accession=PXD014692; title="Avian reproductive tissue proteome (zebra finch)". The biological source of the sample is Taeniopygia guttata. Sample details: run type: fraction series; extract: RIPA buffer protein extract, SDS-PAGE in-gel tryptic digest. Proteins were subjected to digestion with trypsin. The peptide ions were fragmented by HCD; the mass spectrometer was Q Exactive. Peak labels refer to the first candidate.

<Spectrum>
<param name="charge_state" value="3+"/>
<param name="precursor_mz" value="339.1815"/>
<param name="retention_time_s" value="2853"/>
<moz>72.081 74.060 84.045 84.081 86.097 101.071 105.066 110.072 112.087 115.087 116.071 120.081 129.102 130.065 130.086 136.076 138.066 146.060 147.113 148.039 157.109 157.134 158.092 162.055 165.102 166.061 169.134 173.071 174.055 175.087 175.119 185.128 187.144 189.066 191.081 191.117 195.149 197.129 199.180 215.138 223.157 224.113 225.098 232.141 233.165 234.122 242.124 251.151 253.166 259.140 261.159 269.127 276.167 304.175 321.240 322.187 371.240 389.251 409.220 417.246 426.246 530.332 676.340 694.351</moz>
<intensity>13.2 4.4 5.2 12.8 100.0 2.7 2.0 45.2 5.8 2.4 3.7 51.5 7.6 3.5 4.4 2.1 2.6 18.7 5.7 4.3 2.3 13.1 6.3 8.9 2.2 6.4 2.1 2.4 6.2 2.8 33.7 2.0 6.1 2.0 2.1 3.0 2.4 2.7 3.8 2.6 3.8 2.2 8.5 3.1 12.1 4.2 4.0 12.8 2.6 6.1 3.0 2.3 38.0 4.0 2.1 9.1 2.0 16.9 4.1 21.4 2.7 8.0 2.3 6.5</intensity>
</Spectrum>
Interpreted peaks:
74.06,immonium T
86.10,immonium L/I
110.07,immonium H
112.09,immonium R-NH3
157.11,y1-H2O
157.13,a2
158.09,y1-NH3
175.12,y1
185.13,b2
187.14,internal LT-CO
197.13,internal LT-H2O
215.14,internal LT
223.16,internal LH-CO
225.10,internal HS
251.15,internal LH
259.14,y2-NH3
276.17,y2
304.18,b3-H2O
322.19,b3
371.24,y3-H2O
389.25,y3
409.22,b4
676.34,y5-H2O
694.35,y5
Putative IDs:
1. ALHSW(+31.99)LTR | 90%
Precursor error: -2.0 ppm | Bond coverage: 6 of 7 | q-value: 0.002 | Order not shown by the fragments: A1-L2